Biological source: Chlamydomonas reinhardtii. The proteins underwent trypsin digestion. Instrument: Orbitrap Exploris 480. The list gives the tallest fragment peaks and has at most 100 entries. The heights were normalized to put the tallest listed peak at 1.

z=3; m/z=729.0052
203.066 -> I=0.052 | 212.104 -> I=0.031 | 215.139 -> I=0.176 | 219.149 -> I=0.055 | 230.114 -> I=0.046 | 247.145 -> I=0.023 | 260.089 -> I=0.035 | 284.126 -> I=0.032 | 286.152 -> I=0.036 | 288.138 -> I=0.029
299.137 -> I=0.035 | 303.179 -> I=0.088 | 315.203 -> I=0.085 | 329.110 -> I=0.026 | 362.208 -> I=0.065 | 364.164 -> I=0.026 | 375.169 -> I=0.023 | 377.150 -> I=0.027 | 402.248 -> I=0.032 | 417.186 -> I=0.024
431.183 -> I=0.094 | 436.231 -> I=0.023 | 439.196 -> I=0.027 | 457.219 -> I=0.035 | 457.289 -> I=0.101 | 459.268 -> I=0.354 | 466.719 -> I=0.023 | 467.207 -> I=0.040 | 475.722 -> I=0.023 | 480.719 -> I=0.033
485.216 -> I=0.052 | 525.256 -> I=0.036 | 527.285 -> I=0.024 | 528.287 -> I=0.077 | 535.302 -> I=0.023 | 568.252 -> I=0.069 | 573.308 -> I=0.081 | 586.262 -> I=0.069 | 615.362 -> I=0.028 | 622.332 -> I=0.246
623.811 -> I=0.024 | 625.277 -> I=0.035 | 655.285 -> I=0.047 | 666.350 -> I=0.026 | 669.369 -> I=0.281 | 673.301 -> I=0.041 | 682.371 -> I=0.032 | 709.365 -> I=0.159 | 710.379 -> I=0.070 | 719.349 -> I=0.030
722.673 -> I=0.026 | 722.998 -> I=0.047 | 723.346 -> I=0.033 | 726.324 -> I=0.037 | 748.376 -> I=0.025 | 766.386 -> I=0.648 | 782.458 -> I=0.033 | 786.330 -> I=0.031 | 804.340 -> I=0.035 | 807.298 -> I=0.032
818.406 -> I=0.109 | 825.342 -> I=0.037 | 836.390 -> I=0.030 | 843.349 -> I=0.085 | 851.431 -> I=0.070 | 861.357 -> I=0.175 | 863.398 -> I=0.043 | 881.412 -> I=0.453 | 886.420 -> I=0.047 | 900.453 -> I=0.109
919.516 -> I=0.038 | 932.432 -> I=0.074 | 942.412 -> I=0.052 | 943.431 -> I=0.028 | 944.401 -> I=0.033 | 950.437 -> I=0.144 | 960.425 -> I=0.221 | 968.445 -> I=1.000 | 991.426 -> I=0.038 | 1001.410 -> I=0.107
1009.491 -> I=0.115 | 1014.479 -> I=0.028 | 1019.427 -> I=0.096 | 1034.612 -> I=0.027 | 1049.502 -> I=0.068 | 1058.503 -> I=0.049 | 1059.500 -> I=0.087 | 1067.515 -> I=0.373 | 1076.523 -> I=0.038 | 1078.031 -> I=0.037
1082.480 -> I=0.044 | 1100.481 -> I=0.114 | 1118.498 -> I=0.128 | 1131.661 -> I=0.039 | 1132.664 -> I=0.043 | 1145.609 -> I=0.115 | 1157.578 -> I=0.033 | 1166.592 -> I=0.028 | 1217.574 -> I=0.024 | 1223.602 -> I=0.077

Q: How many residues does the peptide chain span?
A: Its length is 22 residues.

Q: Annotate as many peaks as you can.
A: [(968.445, "y9"), (766.386, "y7"), (881.412, "y8"), (1067.515, "y10"), (459.268, "y4"), (622.332, "y5"), (709.365, "y6"), (950.437, "y9-H2O"), (1118.498, "b12"), (1100.481, "b12-H2O"), (1001.410, "b11-H2O"), (1019.427, "b11"), (303.179, "y2"), (1223.602, "y12"), (586.262, "int. PGGSWT"), (1049.502, "y10-H2O"), (485.216, "int. PGGSW"), (203.066, "int. SD"), (722.998, "precursor-H2O+++"), (863.398, "y8-H2O"), (991.426, "a11"), (726.324, "b8-H2O"), (286.152, "y2-NH3"), (525.256, "y10-H2O++"), (260.089, "int. SDG"), (625.277, "b7-H2O"), (299.137, "int. PGGS"), (944.401, "b10-H2O"), (402.248, "y3"), (212.104, "int. PGG"), (288.138, "int. MGV"), (1166.592, "y11"), (439.196, "b6-H2O"), (377.150, "int. TSMG"), (748.376, "y7-H2O"), (1217.574, "b13"), (475.722, "y9-H2O++"), (375.169, "int. SWT")]

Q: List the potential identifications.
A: GTPGGSWTSMGVVSDGSYGVQR (confident)